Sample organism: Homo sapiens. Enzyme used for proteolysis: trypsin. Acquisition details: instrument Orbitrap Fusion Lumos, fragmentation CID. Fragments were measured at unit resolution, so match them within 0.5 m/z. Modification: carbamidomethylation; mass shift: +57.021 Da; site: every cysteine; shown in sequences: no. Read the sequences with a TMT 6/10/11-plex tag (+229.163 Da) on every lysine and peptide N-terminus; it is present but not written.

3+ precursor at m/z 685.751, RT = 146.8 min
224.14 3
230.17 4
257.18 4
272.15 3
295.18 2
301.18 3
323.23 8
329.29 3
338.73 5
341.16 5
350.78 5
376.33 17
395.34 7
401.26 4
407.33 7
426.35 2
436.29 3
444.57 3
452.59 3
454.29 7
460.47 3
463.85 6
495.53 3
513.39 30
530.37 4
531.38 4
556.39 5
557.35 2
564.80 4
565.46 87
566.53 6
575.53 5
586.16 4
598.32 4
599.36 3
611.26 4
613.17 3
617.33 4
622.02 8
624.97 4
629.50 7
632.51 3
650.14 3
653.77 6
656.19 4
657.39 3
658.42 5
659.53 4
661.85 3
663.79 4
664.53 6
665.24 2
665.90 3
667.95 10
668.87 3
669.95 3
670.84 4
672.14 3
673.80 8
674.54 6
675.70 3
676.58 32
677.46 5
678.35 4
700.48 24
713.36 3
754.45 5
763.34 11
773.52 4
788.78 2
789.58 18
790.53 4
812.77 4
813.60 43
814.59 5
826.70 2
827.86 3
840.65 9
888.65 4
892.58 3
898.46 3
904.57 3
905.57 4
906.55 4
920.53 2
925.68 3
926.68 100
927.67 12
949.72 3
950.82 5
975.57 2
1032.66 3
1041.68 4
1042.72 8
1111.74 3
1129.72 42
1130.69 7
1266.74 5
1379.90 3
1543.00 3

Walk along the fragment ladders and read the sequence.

Precursor neutral mass is 2054.231 Da (m/z 685.751, charge state 3+).

y series, reading in from the C-terminus, initial value water plus a proton (19.018):
y1 376.33: +357.31 = K(+229.16)
y2 513.39: +137.06 = H
y3 676.58: +163.19 = Y
y4 789.58: +113.00 = L/I
y5 888.65: +99.07 = V
y6 975.57: +86.92 = S
y7 1032.66: +57.09 = G
y8 1129.72: +97.06 = P
Gap from the last y ion to MH+: 925.52 = a gap of unknown composition

b series, N-terminal end first, starting from the mass of a proton (1.007):
b(n) 629.50: +628.49 = a gap of unknown composition
b(n) 700.48: +70.98 = A
b(n) 813.60: +113.12 = L/I
b(n) 926.68: +113.08 = L/I
b(n) 1379.90: +453.22 = a gap of unknown composition
b(n) 1543.00: +163.10 = Y
MH+ minus water minus the last b ion: 494.23 = a gap that fits H + K(+229.16) (order open)

These steps get as far as <628.49>ALLPGSVLYHK, leaving the gaps open. L stands for leucine or isoleucine, which have the same mass.

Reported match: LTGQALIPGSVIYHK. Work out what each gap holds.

The gap of 628.49 is [TMT6plex]-LTGQ, calculated 628.375.
The peptide's calculated mass is 2054.229 Da.

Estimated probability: 0.99
Explained peaks: 376.33 = y1, 426.35 = b2-H2O, 463.85 = b7 2+, 513.39 = y2, 565.46 = y8 2+, 622.02 = y9 2+, 629.50 = b4, 676.58 = y3, 677.46 = y3 iso1, 700.48 = b5, 763.34 = b13-H2O 2+, 789.58 = y4, 790.53 = y4 iso1, 813.60 = b6, 814.59 = b6 iso1, 840.65 = b14 2+, 888.65 = y5, 926.68 = b7, 927.67 = b7 iso1, 975.57 = y6, 1032.66 = y7, 1129.72 = y8, 1130.69 = y8 iso1, 1379.90 = b12, 1543.00 = b13